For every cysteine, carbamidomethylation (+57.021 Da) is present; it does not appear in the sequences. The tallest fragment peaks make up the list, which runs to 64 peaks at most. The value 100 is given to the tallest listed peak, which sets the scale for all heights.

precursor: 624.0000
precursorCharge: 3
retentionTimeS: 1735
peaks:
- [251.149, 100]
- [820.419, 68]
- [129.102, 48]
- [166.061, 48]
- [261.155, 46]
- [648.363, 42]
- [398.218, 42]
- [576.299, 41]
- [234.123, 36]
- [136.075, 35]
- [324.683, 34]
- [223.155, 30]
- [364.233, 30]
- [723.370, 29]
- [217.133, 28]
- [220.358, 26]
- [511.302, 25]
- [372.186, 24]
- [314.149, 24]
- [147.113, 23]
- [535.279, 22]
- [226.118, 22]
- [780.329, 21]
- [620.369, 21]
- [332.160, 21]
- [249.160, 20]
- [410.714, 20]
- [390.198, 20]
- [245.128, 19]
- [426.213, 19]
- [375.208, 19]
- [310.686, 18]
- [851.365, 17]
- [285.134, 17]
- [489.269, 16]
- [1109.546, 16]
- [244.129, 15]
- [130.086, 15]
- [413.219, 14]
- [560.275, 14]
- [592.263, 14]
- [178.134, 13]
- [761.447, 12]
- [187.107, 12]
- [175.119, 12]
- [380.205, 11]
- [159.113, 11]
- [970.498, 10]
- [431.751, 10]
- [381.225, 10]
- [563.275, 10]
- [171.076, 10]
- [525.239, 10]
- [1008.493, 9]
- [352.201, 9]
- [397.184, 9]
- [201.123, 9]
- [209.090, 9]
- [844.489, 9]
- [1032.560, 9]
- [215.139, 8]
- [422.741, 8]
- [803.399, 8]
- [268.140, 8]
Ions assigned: 147.113 -> y1 +K | 261.155 -> y2 +N | 390.198 -> y3 +E | 489.269 -> y4 +V | 576.299 -> y5 +S | 723.370 -> y6 +F | 820.419 -> y7 +P | 410.714 -> y7^2 | 1008.493 -> y9 +ST | 1109.546 -> y10 +T | 251.149 -> b2 +IH | 364.233 -> b3 +L | 511.302 -> b4 +F | 648.363 -> b5 +H | 324.683 -> b5^2 | 761.447 -> b6 +L | 381.225 -> b6^2 | 431.751 -> b7^2 +T | 129.102 -> y1-H2O | 130.086 -> y1-NH3 | 244.129 -> y2-NH3 | 372.186 -> y3-H2O | 803.399 -> y7-NH3 | 844.489 -> b7-H2O | 422.741 -> b7-H2O^2 | 1032.560 -> b9-H2O | 223.155 -> a2 | 620.369 -> a5 | 159.113 -> internal-SV-CO | 187.107 -> internal-SV | 215.139 -> internal-LT | 217.133 -> internal-PF-CO | 245.128 -> internal-PF | 285.134 -> internal-FH | 314.149 -> internal-PFS-H2O | 332.160 -> internal-PFS | 398.218 -> internal-HLF | 535.279 -> internal-HLFH
Candidate peptides:
* IHLFHLTSTPFSVENK (firm)
Modified residues: none
Formula: C87H132N22O24
Theoretical neutral mass: 1868.9785 Da
Source protein: Acyl-CoA synthetase (PF3D7_1238800, Q8I535)
Taxon: Plasmodium falciparum
Measured neutral mass: 1868.978 Da
Stretches of unproven order: I1-H2, S8-T9

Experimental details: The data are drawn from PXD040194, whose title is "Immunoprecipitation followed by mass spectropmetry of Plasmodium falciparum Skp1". The sample was taken from Plasmodium falciparum 3D7. Proteins were subjected to digestion with trypsin. Instrument and fragmentation method: Q Exactive HF, HCD.